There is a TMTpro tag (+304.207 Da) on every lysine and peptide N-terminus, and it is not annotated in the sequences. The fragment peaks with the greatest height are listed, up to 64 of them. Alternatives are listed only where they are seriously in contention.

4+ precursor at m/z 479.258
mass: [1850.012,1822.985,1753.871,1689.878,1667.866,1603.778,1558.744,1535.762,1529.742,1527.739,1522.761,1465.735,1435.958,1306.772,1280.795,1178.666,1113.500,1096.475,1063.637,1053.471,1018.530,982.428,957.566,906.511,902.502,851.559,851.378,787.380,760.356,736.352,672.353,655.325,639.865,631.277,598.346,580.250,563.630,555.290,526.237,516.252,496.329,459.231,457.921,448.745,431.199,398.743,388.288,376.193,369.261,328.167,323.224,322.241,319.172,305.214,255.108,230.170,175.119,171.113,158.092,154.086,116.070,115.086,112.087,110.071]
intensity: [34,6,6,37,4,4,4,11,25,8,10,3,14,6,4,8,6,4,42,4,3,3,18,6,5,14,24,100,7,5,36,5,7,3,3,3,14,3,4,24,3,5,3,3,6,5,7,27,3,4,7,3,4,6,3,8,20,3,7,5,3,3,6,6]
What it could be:
- KGGPDDRGM[+15.9949]GGSR (confidence 0.99)
Mods: oxidation on M9 | Chemical formula: C65[13C]14H134N22[15N]4O26S | Cleavages seen: 8 of 12 | Source protein: Eukaryotic translation initiation factor 4H (Eif4h, Q9WUK2) | Observed mass: 1913.003 Da
Assignments: 112.09 [immonium R-NH3], 158.09 [y1-NH3], 175.12 [y1], 305.21 [intact tag], 319.17 [y3], 369.26 [b1²⁺], 376.19 [y4], 459.23 [y5-CH4SO], 516.25 [y6-CH4SO], 580.25 [y6], 672.35 [y7-CH4SO], 736.35 [y7], 787.38 [y8-CH4SO], 851.38 [y8], 851.56 [b3], 1063.64 [b5], 1113.50 [y12-CH4SO], 1178.67 [b6]

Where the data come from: The material is from Mus musculus. The sample: strain: C57BL/6J; genotype: wild type; mixed in run: ages 6, 15, 24 and 30 months. Proteins were proteolysed with trypsin. MS instrument: Orbitrap Fusion Lumos.